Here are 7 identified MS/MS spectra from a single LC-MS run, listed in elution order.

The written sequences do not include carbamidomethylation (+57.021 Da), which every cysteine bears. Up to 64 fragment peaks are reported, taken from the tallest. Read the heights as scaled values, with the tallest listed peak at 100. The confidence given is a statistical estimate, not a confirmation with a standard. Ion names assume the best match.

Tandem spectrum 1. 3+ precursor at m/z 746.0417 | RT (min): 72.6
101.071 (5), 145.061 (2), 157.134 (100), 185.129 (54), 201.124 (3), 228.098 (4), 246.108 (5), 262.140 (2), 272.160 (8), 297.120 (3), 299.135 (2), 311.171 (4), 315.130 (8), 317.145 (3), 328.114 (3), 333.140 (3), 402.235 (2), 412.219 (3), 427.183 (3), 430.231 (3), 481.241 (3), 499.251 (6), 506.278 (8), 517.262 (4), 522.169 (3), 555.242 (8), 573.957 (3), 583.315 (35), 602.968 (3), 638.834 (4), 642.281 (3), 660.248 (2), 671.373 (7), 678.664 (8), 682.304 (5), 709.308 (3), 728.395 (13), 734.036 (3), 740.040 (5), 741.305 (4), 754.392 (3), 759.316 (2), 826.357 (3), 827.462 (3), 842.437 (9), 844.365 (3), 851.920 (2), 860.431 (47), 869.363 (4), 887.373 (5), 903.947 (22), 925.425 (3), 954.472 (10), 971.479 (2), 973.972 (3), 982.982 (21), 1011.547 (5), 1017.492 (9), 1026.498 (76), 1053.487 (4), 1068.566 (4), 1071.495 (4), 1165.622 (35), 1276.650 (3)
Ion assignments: y2 +DK (262.14) | y6 (671.37) | y7 +G (728.40) | y8 +V (827.46) | y10 +PS (1011.55) | y10++ (506.28) | y11 +G (1068.57) | y12 +P (1165.62) | y12++ (583.32) | y15++ +DVQ (754.39) | y17++ +PD (860.43) | y18++ +S (903.95) | y19++ +T (954.47) | y20++ +G (982.98) | y21++ +S (1026.50) | b2 +AL (185.13) | b3 +S (272.16) | b5 +GT (430.23) | b6 +S (517.26) | b9 +PDD (844.37) | b11 +VQ (1071.50) | y13-NH3 (1276.65) | y13-NH3++ (638.83) | y17-NH3++ (851.92) | y20-H2O++ (973.97) | y21-H2O++ (1017.49) | b4-H2O (311.17) | b5-H2O (412.22) | b6-H2O (499.25) | b9-H2O (826.36) | b10-H2O (925.43) | b11-H2O (1053.49) | a2 (157.13) | a5 (402.24) | precursor-H2O+++ (740.04) | internal SG (145.06) | internal LS (201.12) | internal SGT-H2O (228.10) | internal SGT (246.11) | internal PDD (328.11) | internal SGTS (333.14) | internal PDDV (427.18) | internal PDDVQ (555.24) | Imm-Q (101.07)
Peptide: ALSGTSPDDVQPGPSVGPPSKDK
Certainty: 99%
Alternative assignments: n/a

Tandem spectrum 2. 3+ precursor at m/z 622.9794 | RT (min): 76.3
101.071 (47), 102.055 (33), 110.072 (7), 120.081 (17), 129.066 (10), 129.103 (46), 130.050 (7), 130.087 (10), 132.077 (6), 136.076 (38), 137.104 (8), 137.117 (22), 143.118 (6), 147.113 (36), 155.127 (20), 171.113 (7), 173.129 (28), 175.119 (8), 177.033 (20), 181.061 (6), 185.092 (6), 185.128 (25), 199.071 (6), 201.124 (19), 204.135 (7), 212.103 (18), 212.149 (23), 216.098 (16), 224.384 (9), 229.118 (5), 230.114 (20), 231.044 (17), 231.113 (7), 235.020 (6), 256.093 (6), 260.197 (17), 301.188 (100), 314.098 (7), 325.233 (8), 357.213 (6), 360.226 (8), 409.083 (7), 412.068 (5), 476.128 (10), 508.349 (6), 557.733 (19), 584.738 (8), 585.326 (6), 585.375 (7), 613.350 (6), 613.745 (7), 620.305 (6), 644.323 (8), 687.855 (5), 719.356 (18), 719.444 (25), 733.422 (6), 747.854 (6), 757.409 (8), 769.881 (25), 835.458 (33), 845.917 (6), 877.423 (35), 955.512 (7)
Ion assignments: y1 +K (147.11) | y2 +G (204.14) | y3 +P (301.19) | y6 +LDD (644.32) | y7 +I (757.41) | y9 +PT (955.51) | y11++ +HM[Oxidation] (620.31) | y13++ +PT (719.36) | y14++ +T (769.88) | y16++ +SQ (877.42) | b2 +LS (201.12) | y1-H2O (129.10) | y1-NH3 (130.09) | a2 (173.13) | Imm-Q (101.07) | Imm-H (110.07)
Peptide: LSQTPTHM[Oxidation]PTILDDPGK
Certainty: 99%
Alternative assignments: n/a

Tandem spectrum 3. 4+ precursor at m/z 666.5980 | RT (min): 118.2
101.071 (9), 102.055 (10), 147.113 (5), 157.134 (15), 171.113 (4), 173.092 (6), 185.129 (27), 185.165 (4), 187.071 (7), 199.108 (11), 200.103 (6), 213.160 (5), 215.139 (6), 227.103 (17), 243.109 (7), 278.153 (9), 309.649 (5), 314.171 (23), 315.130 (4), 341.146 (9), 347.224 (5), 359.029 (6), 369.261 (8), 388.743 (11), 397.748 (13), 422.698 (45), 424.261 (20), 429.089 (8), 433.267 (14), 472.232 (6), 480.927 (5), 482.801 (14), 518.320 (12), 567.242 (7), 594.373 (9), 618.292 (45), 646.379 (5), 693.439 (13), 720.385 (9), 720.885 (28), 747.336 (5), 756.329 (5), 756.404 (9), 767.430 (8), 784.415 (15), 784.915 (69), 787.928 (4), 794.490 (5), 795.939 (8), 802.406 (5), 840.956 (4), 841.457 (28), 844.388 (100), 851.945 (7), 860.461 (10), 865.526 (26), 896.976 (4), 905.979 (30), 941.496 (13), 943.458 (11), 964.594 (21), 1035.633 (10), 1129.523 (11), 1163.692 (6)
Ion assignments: y1 +K (147.11) | y2 +M (278.15) | y5 +PQD (618.29) | y5++ (309.65) | y6 +E (747.34) | y7 +P (844.39) | y7++ (422.70) | y8 +V (943.46) | y8++ (472.23) | y10 +GE (1129.52) | b2 +VL (213.16) | b3 +R (369.26) | b5 +PQ (594.37) | b6 +V (693.44) | b6++ (347.22) | b7 +T (794.49) | b7++ (397.75) | b8 +A (865.53) | b8++ (433.27) | b9 +V (964.59) | b9++ (482.80) | b10 +A (1035.63) | b10++ (518.32) | b11 +Q (1163.69) | b12++ +Q (646.38) | b14++ +NQ (767.43) | b15++ +G (795.94) | b16++ +E (860.46) | b7-H2O++ (388.74) | b8-H2O++ (424.26) | b16-NH3++ (851.95) | a2 (185.17) | internal AV (171.11) | internal TA (173.09) | internal GE (187.07) | internal PE-CO (199.11) | internal AQ (200.10) | internal PE (227.10) | internal QN (243.11) | internal QGE (315.13) | internal PQD (341.15) | internal PEPQD (567.24) | Imm-Q (101.07) | Imm-E (102.06)
Peptide: VLRPQVTAVAQQNQGEVPEPQDMK as its M+1 isotope
Certainty: 90%
Alternative assignments: n/a

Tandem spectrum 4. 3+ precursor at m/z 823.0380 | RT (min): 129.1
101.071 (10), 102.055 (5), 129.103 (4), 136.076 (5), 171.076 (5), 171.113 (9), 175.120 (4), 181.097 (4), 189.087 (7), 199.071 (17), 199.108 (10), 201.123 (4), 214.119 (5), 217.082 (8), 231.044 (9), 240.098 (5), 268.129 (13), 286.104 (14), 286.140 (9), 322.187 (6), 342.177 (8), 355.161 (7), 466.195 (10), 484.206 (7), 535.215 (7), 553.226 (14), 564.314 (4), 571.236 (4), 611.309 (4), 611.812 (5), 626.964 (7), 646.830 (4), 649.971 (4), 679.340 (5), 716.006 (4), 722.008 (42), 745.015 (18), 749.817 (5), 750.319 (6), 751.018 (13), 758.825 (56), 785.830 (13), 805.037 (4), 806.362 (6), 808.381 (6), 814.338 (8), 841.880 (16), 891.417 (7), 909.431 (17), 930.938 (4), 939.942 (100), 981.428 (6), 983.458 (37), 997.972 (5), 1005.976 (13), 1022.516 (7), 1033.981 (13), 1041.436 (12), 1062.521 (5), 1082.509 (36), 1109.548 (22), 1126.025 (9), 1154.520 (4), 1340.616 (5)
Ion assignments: y8 (981.43) | y14++ (806.36) | y15++ +A (841.88) | y16++ +V (891.42) | y17++ +P (939.94) | y18++ +S (983.46) | y19++ +T (1033.98) | y20++ +P (1082.51) | y20+++ (722.01) | y21++ +S (1126.03) | y21+++ (751.02) | b2 +ES (217.08) | y1-H2O (129.10) | y17-H2O++ (930.94) | b2-H2O (199.07) | b3-H2O (286.10) | b5-H2O (484.21) | b6-H2O (571.24) | a1 (102.06) | a2 (189.09) | internal SPT-H2O (268.13) | internal SPT (286.14)
Peptide: ESSPTSPVAETEGTIMEESSRDK
Certainty: 90%
Alternative assignments: n/a

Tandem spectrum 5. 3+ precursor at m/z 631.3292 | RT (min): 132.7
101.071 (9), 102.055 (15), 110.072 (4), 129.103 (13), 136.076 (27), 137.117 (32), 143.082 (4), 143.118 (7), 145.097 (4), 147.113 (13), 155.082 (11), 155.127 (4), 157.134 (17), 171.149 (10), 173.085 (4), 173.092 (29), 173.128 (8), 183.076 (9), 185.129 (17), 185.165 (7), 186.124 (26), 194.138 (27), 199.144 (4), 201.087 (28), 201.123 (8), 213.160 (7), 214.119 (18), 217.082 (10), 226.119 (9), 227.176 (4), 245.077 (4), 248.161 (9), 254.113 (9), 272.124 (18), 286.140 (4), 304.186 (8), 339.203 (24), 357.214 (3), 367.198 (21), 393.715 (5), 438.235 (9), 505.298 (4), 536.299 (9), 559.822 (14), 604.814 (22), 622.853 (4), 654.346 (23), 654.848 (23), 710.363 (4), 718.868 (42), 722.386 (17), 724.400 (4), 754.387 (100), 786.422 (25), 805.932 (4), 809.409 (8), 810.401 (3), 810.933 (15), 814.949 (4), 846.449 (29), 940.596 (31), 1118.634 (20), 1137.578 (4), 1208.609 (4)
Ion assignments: y1 +K (147.11) | y2 +T (248.16) | y5 +SGL (505.30) | y10 (1137.58) | y11 +A (1208.61) | y11++ (604.81) | y12++ +V (654.35) | y13++ +E (718.87) | y14++ +A (754.39) | y15++ +L (810.93) | y16++ +A (846.45) | b2 +EA (201.09) | b3 +A (272.12) | y1-H2O (129.10) | y4-NH3++ (201.12) | y14-CH4SO++ (722.39) | b2-H2O (183.08) | b3-H2O (254.11) | b4-H2O (367.20) | b5-H2O (438.24) | a1 (102.06) | a2 (173.09) | internal AA (143.08) | internal AL-CO (157.13) | internal AL (185.13) | internal DE-CO (217.08) | internal DE (245.08) | internal VAD (286.14) | y12++ iso1 (654.85)
Peptide: EAALAEVADEKM[Oxidation]LSGLTK
Certainty: 99%
Alternative assignments: n/a

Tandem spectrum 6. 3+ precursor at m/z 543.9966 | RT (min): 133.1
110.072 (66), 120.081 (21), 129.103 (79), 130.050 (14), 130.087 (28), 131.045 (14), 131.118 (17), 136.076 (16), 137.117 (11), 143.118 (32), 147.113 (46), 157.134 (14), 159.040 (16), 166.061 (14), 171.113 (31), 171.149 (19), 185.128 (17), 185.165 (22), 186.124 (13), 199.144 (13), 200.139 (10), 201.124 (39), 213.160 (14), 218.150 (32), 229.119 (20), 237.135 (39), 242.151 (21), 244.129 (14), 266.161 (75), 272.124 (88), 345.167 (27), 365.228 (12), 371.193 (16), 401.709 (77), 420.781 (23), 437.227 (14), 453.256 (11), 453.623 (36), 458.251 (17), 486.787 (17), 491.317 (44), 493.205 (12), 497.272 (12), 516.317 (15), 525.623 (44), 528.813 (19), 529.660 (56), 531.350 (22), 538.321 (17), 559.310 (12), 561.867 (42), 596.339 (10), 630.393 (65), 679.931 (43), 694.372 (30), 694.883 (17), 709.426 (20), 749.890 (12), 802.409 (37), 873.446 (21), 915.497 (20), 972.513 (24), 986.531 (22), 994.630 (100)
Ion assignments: y1 +K (147.11) | y2 +A (218.15) | y5 +LTV (531.35) | y8++ +PIV (420.78) | y10 +PG (994.63) | y11++ +K (561.87) | y12++ +H (630.39) | y13++ +V (679.93) | y13+++ (453.62) | y14+++ +I (491.32) | b1 +[Carbamyl]-D (159.04) | b2 +I (272.12) | b3 +V (371.19) | y1-H2O (129.10) | y1-NH3 (130.09) | y2-H2O (200.14) | y2-NH3 (201.12) | a1 (131.05) | a2 (244.13) | precursor-NH3+++ (538.32) | internal VHK (365.23) | Imm-H (110.07)
Peptide: [Carbamyl]-DIVHKPGPIVLTVAK
Certainty: 99%
Alternative assignments: n/a

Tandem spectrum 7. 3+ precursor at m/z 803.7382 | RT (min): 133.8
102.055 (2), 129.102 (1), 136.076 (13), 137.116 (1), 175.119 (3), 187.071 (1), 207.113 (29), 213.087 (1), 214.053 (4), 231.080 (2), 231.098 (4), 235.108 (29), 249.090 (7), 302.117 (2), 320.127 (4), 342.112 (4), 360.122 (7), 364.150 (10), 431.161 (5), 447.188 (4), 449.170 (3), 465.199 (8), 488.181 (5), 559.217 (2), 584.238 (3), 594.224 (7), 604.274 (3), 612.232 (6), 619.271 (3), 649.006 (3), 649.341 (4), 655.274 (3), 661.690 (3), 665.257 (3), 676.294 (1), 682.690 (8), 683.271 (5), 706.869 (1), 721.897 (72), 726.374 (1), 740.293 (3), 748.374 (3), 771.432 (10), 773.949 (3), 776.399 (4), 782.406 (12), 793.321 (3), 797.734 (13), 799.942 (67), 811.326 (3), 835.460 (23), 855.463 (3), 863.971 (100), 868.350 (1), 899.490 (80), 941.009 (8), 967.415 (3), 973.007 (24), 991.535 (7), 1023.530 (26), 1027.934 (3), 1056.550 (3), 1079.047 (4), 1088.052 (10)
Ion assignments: y1 +R (175.12) | y14++ (721.90) | y15++ +V (771.43) | y16++ +G (799.94) | y17++ +A (835.46) | y18++ +G (863.97) | y19++ +A (899.49) | y20++ +M[Oxidation] (973.01) | y21++ +T (1023.53) | y21+++ (682.69) | y22++ +E (1088.05) | b2 +AY (235.11) | b3 +E (364.15) | b4 +T (465.20) | b5 +M[Oxidation] (612.23) | b6 +A (683.27) | b7 +G (740.29) | b8 +A (811.33) | b9 +G (868.35) | b10 +V (967.42) | y18-NH3++ (855.46) | y20-CH4SO++ (941.01) | y21-CH4SO++ (991.54) | y22-H2O++ (1079.05) | b4-H2O (447.19) | b5-H2O (594.22) | b6-CH4SO (619.27) | b6-H2O (665.26) | b7-CH4SO (676.29) | b8-H2O (793.32) | a2 (207.11) | a5 (584.24) | a6 (655.27) | precursor-CH4SO+++ (782.41) | precursor-H2O+++ (797.73) | internal ET-H2O (213.09) | internal TM[Oxidation]-H2O (231.08) | internal ET (231.10) | internal TM[Oxidation] (249.09) | internal TM[Oxidation]A-H2O (302.12) | internal TM[Oxidation]A (320.13) | internal ETM[Oxidation]A (449.17) | Imm-E (102.06) | Imm-Y (136.08)
Peptide: AYETM[Oxidation]AGAGVPFSANGRPLASGIR
Certainty: 90%
Alternative assignments: n/a

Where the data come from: Sampled organism(s): Homo sapiens. Recorded for this sample: material: cells; strain: 143B.TK- and its rho0 derivative (mixed); method: SILAC labelling, Q Exactive; silac mix: rho0 cells versus parental 143B.TK- cells. The protein sample was treated with trypsin for digestion. Fragmentation method: HCD.